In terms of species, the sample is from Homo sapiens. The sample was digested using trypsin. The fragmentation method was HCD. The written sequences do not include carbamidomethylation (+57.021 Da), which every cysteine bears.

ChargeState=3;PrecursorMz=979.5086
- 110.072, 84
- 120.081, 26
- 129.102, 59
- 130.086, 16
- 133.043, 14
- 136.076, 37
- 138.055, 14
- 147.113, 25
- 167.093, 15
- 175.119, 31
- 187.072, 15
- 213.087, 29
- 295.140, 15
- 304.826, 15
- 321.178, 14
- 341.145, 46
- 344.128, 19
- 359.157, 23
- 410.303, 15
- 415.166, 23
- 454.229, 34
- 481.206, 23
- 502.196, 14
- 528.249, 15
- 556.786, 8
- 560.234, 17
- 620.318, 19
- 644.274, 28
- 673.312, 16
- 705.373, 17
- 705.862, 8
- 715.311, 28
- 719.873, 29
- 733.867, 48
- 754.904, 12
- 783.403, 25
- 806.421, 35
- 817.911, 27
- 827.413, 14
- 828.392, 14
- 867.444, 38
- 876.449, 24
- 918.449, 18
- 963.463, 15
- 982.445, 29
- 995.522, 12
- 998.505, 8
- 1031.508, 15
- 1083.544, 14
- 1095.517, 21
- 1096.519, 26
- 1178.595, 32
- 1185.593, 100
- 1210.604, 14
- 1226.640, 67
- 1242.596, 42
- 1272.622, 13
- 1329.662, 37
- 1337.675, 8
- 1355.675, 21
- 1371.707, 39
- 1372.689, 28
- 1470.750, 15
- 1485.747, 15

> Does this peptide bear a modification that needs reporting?
No, nothing to report.

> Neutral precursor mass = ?
2935.504 Da; that is (m/z − 1.00728) times 3.

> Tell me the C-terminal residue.
K = lysine.

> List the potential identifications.
NNHGHIVTVASAAGHVSVPFLLAYCSSK
Confidence: 0.90

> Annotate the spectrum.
[(110.072, "H immonium"), (120.081, "F immonium"), (129.102, "y1-H2O"), (130.086, "y1-NH3"), (133.043, "C(cam) immonium"), (136.076, "Y immonium"), (147.113, "y1"), (321.178, "y3"), (481.206, "y4"), (556.786, "b11-H2O++"), (560.234, "b5"), (644.274, "y5"), (673.312, "b6"), (715.311, "y6"), (733.867, "b15++"), (783.403, "b16++"), (817.911, "b17-H2O++"), (828.392, "y7"), (867.444, "b18-H2O++"), (876.449, "b18++"), (998.505, "b20++"), (1185.593, "y10"), (1272.622, "b13"), (1329.662, "b14"), (1371.707, "y12"), (1470.750, "y13")]

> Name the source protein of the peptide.
Estradiol 17-beta-dehydrogenase 11 (HSD17B11, Q8NBQ5), residues 162 to 189.

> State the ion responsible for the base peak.
The peak at m/z 1185.593 is assigned to y10, which represents the last 10 residues (PFLLAYCSSK), charge 1+.